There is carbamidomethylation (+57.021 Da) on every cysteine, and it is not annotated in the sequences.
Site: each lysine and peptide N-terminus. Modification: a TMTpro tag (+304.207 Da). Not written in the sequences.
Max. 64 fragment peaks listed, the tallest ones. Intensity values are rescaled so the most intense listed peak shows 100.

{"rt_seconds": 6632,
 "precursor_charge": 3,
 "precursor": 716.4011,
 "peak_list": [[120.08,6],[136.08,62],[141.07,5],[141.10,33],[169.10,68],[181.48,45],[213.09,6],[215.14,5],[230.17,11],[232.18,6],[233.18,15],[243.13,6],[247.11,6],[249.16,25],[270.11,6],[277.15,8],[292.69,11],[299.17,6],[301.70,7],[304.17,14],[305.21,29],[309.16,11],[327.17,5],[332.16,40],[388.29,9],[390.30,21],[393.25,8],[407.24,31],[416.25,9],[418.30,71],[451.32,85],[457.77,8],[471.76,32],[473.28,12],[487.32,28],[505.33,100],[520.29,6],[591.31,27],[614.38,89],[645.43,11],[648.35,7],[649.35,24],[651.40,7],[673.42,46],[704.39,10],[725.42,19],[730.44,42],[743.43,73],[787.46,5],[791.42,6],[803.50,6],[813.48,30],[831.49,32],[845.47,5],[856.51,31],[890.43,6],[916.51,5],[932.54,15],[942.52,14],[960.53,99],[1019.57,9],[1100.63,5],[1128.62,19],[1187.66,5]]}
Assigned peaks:
y1: 451.32
y2: 614.38
y3: 743.43
y4: 856.51
y5: 1019.57
y7: 1187.66
b1: 418.30
b2: 505.33
b4: 673.42
b5: 730.44
b6: 831.49
b7: 960.53
b9: 1128.62
y3-H2O: 725.42
b2-H2O: 487.32
b6-H2O: 813.48
b7-H2O: 942.52
a1: 390.30
a4: 645.43
a6: 803.50
a7: 932.54
a9: 1100.63
int. PA-CO: 141.10
int. PA: 169.10
int. IE-CO: 215.14
int. IE: 243.13
int. YI-CO: 249.16
int. YI: 277.15
int. PAGT: 327.17
int. PAY: 332.16
imm Y: 136.08
cleaved tag: 305.21
Best hit: ISPAGTEPAYIEYK 0.99
Modified residues: only the fixed ones; Chemical formula: C87[13C]14H157N17[15N]4O29; Explained intensity: 75%; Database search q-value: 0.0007; Observed mass: 2146.181 Da

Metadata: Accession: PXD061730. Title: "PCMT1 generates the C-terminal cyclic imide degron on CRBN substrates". The study covers Homo sapiens and Mus musculus. Sample conditions: run type: fraction series; material: hippocampus; tmt channels: wild type and Crbn knockout mice (4 each); fraction: 7. Proteins were subjected to digestion with trypsin. Measured on Orbitrap Eclipse (HCD).